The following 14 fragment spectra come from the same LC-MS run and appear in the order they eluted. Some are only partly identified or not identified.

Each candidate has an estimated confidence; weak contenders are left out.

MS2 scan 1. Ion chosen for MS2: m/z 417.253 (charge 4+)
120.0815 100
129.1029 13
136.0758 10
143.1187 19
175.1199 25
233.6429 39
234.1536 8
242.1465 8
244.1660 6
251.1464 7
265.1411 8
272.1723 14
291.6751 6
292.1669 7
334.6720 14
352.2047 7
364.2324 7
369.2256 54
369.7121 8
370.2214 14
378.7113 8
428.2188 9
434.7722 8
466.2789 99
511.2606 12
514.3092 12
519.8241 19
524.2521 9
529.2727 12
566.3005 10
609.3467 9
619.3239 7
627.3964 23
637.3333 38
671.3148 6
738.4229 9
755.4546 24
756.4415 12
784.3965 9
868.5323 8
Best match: GK(+14.02)NNTVGLIQLNRPK - strong, 85%
Cleavages seen: 8 of 14
Protein match: Enoyl-CoA hydratase, mitochondrial (ECHS1, P30084)
Protein's organism: Homo sapiens
Order taken from the database: G1-N4, G7-L8, N12-R13, P14-K15
Peak identities:
y6	755.4546
y5	627.3964
y9 2+	519.8241
b7-NH3 2+	334.6720
y1-H2O	129.1029
b5-H2O	511.2606
b5	529.2727
y4	514.3092
y6-NH3	738.4229
b4	428.2188
y6-NH3 2+	369.7121
y7	868.5323
b5 2+	265.1411
y7 2+	434.7722
y2	244.1660

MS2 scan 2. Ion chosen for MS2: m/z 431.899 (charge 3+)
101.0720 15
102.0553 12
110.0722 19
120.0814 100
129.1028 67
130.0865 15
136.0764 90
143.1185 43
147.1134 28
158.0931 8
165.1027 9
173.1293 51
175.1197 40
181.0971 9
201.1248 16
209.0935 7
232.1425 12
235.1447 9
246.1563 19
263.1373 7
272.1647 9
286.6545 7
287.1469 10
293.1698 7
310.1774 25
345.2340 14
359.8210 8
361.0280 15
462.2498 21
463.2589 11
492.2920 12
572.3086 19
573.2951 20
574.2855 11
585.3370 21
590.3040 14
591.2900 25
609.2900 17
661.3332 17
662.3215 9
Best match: K(+14.02)ESYSIYVYK - strong, 90%
Cleavages seen: 5 of 9
Order taken from the database: K1-E2, S3-S5, Y7-V8
Peak identities:
imm Y	136.0764
y1-H2O	129.1028
y1	147.1134
y2	310.1774
y4	572.3086
b5	609.2900
y1-NH3	130.0865
imm E	102.0553
internal-SIYV	463.2589
b9 2+	574.2855
b2	272.1647
y4 2+	286.6545

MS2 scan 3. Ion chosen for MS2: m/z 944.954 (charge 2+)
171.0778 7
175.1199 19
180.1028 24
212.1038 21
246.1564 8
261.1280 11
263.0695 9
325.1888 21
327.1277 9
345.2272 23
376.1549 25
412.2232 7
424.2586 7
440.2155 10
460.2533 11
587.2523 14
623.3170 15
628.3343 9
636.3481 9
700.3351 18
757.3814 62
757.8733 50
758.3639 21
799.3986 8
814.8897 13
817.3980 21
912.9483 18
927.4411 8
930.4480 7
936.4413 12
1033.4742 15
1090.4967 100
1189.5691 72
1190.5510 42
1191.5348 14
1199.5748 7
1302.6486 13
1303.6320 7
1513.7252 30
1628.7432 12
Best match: IM(+15.99)DPNIVGSEH(+57.02)YDVAR - moderate, 75%
Peak identities:
y9	1090.4967
y10	1189.5691
y13 2+	757.3814
b3	376.1549
y3	345.2272
y6	817.3980
internal-PN	212.1038
internal-PNI	325.1888
y1	175.1199
parent-CH4SO 2+	912.9483
b6	700.3351
y5	623.3170
y8	1033.4742
b5	587.2523
y14 2+	814.8897
y11	1302.6486
parent-NH3 2+	936.4413
y4	460.2533
b2	261.1280
internal-DPNI	440.2155
internal-M(+15.99)D	263.0695
b7	799.3986
y2	246.1564
internal-PNIV	424.2586

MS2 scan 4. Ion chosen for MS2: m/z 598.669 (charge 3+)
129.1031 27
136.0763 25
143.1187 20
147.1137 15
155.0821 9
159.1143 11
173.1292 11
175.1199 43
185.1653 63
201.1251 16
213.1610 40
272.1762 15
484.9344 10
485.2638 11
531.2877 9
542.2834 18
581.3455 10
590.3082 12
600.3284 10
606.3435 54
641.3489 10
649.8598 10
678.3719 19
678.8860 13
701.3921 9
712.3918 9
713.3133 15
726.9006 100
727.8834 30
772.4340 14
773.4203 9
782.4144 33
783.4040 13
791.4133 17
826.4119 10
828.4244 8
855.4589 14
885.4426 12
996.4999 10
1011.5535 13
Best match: LVEPGSPAEK(+14.02)AGLLAGDR - moderate, 70% / LVEPGSPAE(+14.02)KAGLLAGDR - very weak, 20%
Protein match: Na(+)/H(+) exchange regulatory cofactor NHE-RF1 (NHERF1, O14745)
Protein's organism: Homo sapiens
Peak identities (top candidate):
y15 2+	726.9006
a2	185.1653
y12 2+	606.3435
y1	175.1199
b2	213.1610
y16-H2O 2+	782.4144
y14 2+	678.3719
y16 2+	791.4133
y8	772.4340
y15 3+	484.9344
y13 2+	649.8598
y13-NH3 2+	641.3489
internal-PG	155.0821
y7	701.3921
y5	531.2877

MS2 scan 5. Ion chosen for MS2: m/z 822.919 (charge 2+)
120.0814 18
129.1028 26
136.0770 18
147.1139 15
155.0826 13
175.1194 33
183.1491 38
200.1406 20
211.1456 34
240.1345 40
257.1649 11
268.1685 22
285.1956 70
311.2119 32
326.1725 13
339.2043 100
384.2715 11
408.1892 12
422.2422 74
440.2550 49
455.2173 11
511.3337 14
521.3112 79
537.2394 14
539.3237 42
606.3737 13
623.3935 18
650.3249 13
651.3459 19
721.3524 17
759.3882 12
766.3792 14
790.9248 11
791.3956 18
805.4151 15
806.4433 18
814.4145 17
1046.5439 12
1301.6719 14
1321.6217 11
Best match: LPIDEN(+0.98)QLALEM(+15.99)NK - weak, 45% / LPIDENQ(+0.98)LALEM(+15.99)NK - weak, 45%
Protein match: Neprilysin (MME, P08473)
Protein's organism: Homo sapiens
Peak identities (top candidate):
a2	183.1491
b2	211.1456
y1-H2O	129.1028
y6	721.3524
parent-NH3 2+	814.4145
y1	147.1139
y13 2+	766.3792
y4	537.2394
y5	650.3249
y3	408.1892
y11	1321.6217

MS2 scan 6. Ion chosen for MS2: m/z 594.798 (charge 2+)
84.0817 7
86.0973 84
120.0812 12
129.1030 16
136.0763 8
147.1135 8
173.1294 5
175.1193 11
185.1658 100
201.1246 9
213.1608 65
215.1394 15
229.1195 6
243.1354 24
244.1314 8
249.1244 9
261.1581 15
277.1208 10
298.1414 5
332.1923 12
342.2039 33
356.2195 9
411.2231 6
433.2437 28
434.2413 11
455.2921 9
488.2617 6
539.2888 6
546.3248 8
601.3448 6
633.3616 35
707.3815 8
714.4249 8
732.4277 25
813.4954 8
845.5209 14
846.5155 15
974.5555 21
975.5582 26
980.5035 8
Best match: no confident match

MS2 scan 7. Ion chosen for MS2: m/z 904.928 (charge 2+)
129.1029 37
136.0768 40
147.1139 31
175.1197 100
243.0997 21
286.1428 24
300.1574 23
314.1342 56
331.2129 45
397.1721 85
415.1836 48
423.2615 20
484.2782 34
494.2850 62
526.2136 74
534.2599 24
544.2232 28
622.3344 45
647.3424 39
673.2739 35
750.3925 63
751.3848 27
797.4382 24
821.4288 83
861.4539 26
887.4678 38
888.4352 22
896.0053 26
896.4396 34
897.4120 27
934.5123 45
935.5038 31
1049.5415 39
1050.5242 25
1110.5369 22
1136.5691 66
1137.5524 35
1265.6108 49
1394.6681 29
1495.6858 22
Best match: (+27.99)-VDATEESDLAQQYGVR - strong, 90%
Cleavages seen: 12 of 15
Protein match: Protein disulfide-isomerase (P4HB, P07237)
Protein's organism: Homo sapiens
Order taken from the database: V1-D2, Q12-Y13, G14-V15
Peak identities:
y1	175.1197
b4-H2O	397.1721
y7	821.4288
b5-H2O	526.2136
y10	1136.5691
y6	750.3925
b3	314.1342
y11	1265.6108
b4	415.1836
y5	622.3344
y8	934.5123
y3	331.2129
imm Y	136.0768
y9	1049.5415
b6	673.2739
y12	1394.6681
b5	544.2232
a3	286.1428
internal-DLA	300.1574
y13	1495.6858
b2	243.0997

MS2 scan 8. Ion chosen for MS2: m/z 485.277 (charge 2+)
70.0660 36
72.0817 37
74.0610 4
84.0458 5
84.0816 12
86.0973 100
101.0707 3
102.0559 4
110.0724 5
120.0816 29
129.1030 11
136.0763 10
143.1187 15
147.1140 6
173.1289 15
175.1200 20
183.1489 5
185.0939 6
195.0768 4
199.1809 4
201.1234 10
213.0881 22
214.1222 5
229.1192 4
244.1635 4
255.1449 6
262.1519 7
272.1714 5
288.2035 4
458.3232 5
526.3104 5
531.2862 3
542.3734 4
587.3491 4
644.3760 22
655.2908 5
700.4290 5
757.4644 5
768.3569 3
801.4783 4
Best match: (+27.99)-SPLGEVAIR - moderate, 80% / DPLPTIASR - very weak, 5%
Peak identities (top candidate):
imm L/I	86.0973
imm V	72.0817
imm P	70.0660
b2	213.0881
y6	644.3760
y1	175.1200
internal-EV-CO	201.1234
a2	185.0939
y7	757.4644
imm E-H2O	84.0458
imm E	102.0559
y5	587.3491
b2-H2O	195.0768
y2	288.2035
internal-EV	229.1192

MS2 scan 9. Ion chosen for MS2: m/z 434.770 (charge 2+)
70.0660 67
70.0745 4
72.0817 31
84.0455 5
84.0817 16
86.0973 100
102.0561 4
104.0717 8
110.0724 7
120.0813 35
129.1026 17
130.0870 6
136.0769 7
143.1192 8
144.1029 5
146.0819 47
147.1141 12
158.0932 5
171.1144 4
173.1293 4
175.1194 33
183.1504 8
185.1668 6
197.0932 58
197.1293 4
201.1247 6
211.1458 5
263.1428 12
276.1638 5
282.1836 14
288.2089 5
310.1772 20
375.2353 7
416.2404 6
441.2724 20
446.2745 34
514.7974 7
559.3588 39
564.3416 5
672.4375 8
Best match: (+27.99)-APIIAVTR - strong, 85%
Cleavages seen: 6 of 7
Protein match: Pyruvate kinase PKM (PKM, P14618)
Protein's organism: Homo sapiens
Order taken from the database: A1-P2
Peak identities:
imm L/I	86.0973
imm P	70.0660
b2	197.0932
y5	559.3588
y4	446.2745
y1	175.1194
imm V	72.0817
b3	310.1772
a3	282.1836
y6	672.4375
internal-PI-CO	183.1504
internal-AV-CO	143.1192
y3	375.2353
internal-VT	201.1247
internal-PI	211.1458
y2	276.1638
y1-NH3	158.0932
internal-AV	171.1144
internal-VT-CO	173.1293

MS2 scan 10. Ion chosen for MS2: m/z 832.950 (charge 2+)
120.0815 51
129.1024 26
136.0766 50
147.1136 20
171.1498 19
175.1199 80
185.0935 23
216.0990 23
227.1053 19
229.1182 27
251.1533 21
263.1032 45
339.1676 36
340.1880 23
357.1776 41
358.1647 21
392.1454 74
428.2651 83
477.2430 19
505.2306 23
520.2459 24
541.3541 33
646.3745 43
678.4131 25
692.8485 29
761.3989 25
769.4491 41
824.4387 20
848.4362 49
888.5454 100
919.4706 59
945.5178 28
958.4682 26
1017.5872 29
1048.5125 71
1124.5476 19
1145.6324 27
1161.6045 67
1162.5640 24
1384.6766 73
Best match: (+27.99)-LSQYQEPLHLPGVR - strong, 85%
Cleavages seen: 9 of 13
Protein match: Propionyl-CoA carboxylase alpha chain, mitochondrial (PCCA, P05165)
Protein's organism: Homo sapiens
Order taken from the database: L1-S2, P7-L8, P11-V13
Peak identities:
y8	888.5454
y4	428.2651
y1	175.1199
imm Y	136.0766
b3	357.1776
b3-H2O	339.1676
y5	541.3541
y9	1017.5872
y10	1145.6324
b2	229.1182
y6	678.4131
b4	520.2459
internal-EPL	340.1880
parent-NH3 2+	824.4387
b9	1124.5476

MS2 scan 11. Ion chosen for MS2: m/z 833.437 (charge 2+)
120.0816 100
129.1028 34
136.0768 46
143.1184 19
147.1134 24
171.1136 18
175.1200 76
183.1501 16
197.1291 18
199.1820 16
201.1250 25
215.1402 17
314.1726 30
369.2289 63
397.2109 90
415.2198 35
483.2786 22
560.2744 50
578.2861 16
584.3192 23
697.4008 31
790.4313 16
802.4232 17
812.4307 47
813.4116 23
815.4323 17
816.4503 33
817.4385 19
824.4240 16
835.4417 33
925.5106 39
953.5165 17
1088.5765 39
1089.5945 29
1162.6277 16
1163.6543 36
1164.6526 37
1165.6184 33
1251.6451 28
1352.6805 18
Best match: (+27.99)-TALTYYLDITNPPR - strong, 90%
Cleavages seen: 9 of 13
Protein match: NADPH--cytochrome P450 reductase (POR, P16435)
Protein's organism: Homo sapiens
Order taken from the database: T1-L3, T10-N11
Peak identities:
b4-H2O	397.2109
y1	175.1200
y3	369.2289
b5-H2O	560.2744
y7	812.4307
imm Y	136.0768
y8	925.5106
y9	1088.5765
b4	415.2198
y6	697.4008
b3	314.1726
y10	1251.6451
y5	584.3192
y11	1352.6805
internal-LT-H2O	197.1291
internal-LT	215.1402
b5	578.2861
parent-H2O 2+	824.4240

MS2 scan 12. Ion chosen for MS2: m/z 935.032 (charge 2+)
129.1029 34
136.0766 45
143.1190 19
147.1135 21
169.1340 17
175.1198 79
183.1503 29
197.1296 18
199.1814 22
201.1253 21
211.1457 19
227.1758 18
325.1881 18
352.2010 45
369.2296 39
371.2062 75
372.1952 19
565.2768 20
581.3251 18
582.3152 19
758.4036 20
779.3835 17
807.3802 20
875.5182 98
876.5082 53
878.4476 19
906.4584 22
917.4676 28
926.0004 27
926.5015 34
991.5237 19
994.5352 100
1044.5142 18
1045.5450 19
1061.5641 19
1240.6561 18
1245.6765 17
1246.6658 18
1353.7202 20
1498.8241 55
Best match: (+27.99)-SVRPGVAIADFVIFPPR - very weak, 35%
Peak identities:
b10	994.5352
y7	875.5182
y1	175.1198
b3	371.2062
y14	1498.8241
y3-NH3	352.2010
y3	369.2296
parent-NH3 2+	926.5015
parent-H2O 2+	926.0004
y9	1061.5641
b12	1240.6561
internal-PGVA	325.1881
y11	1245.6765

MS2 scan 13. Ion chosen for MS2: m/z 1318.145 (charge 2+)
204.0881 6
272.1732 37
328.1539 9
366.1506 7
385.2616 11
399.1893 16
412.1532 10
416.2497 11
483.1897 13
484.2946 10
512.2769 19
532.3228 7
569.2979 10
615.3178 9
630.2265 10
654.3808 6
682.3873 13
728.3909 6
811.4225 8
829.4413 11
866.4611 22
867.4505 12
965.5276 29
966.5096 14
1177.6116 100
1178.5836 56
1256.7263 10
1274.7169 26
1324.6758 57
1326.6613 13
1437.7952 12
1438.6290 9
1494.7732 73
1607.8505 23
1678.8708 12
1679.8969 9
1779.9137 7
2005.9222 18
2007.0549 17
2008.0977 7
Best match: C(+47.98)LFAM(+15.99)PETAIGLFPDVGGGYFLPR - strong, 85%
Cleavages seen: 14 of 23
Protein match: 3-hydroxyisobutyryl-CoA hydrolase, mitochondrial (HIBCH, Q6NVY1)
Protein's organism: Homo sapiens
Order taken from the database: C1-F3, P6-E7, G11-L12, P14-D15, G17-Y20, P23-R24
Peak identities:
y11	1177.6116
y14	1494.7732
y12	1324.6758
y2	272.1732
y9	965.5276
y15	1607.8505
y8	866.4611
internal-PETA	399.1893
b4	483.1897
y16	1678.8708
y3	385.2616
b3	412.1532
b5	630.2265
y17	1779.9137
internal-FAM(+15.99)	366.1506
y4	532.3228

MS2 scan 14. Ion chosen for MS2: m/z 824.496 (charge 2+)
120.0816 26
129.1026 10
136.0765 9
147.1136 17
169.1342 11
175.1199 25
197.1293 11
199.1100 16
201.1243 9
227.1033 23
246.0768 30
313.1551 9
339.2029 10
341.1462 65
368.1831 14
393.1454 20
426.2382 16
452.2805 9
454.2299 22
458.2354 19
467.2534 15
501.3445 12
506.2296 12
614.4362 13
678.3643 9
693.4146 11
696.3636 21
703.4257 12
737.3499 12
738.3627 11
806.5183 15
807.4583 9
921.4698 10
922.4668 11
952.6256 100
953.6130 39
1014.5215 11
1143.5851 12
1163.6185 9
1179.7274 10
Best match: (+27.99)-ITPENLPQILLQLK - very weak, 35%
Peak identities:
y8	952.6256
internal-PEN	341.1462
internal-PENL	454.2299
b6	696.3636
y1	147.1136
y5	614.4362
y4	501.3445
y12 2+	703.4257
b8 M+1	922.4668
y1-H2O	129.1026
y10	1179.7274
internal-LPQ	339.2029
b8	921.4698

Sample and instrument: Origin (species): Homo sapiens. Pediatric focal segmental glomerulosclerosis patients were compared by steroid response to find proteins and pathways linked to steroid resistance. Formalin-fixed paraffin-embedded renal biopsies from steroid-sensitive and steroid-resistant patients were profiled by label-free LC-MS/MS proteomics. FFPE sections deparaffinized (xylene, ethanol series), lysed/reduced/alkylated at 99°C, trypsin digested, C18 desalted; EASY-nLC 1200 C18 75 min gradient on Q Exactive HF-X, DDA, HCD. The protease here was trypsin. Ion dissociation was performed by HCD.